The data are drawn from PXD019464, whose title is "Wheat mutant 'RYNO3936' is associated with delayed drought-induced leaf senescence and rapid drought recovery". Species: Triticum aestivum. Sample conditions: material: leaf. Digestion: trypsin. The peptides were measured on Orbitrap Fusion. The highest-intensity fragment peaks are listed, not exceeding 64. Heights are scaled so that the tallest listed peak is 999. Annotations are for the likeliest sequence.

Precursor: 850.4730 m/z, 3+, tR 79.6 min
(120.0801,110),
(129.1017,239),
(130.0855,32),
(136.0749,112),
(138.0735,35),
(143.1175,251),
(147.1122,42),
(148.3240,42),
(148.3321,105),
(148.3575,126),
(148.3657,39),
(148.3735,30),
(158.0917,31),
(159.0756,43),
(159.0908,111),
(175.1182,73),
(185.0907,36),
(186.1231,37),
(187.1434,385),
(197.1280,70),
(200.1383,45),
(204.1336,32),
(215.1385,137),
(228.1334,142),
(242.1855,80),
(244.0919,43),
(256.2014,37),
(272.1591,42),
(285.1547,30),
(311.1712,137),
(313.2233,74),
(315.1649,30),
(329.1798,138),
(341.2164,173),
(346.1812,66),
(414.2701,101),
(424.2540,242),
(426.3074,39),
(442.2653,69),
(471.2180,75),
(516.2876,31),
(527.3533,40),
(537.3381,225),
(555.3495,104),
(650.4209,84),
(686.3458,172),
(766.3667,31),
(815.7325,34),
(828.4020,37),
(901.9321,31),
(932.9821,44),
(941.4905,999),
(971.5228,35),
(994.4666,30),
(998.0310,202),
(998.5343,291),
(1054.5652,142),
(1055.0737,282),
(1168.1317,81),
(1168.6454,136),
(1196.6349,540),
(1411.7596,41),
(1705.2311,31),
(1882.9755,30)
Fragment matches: 175.1182 = y(1) | 346.1812 = y(4) | 516.2876 = y(6) | 971.5228 = y(11) | 1196.6349 = y(13) | 1411.7596 = y(15) | 941.4905 = y(20)++ | 998.0310 = y(21)++ | 1054.5652 = y(22)++ | 1168.1317 = y(25)++ | 215.1385 = b(2) | 272.1591 = b(3) | 329.1798 = b(4) | 442.2653 = b(5) | 555.3495 = b(6) | 158.0917 = y(1)-NH3 | 932.9821 = y(20)-NH3++ | 197.1280 = b(2)-H2O | 311.1712 = b(4)-H2O | 424.2540 = b(5)-H2O | 537.3381 = b(6)-H2O | 650.4209 = b(7)-H2O | 187.1434 = a(2) | 414.2701 = a(5) | 527.3533 = a(6) | 159.0756 = int. SA | 185.0907 = int. PS | 228.1334 = int. IGG | 244.0919 = int. GGE | 285.1547 = int. AVGG | 341.2164 = int. IGGI | 471.2180 = int. PSSAQ | 998.5343 = y(21)++ M+1 | 1055.0737 = y(22)++ M+1
Potential peptides: {"TIGGILLPSSAQSKPQGGEIVAVGGGR": 0.90}
PTMs: none | Molecular formula: C110H189N33O36 | Monoisotopic mass: 2548.3973 Da | Measured neutral mass: 2548.397 Da | Order taken from the database: T1-I2, P8-Q12, S13-K14, P15-Q16, G17-V21, A22-V23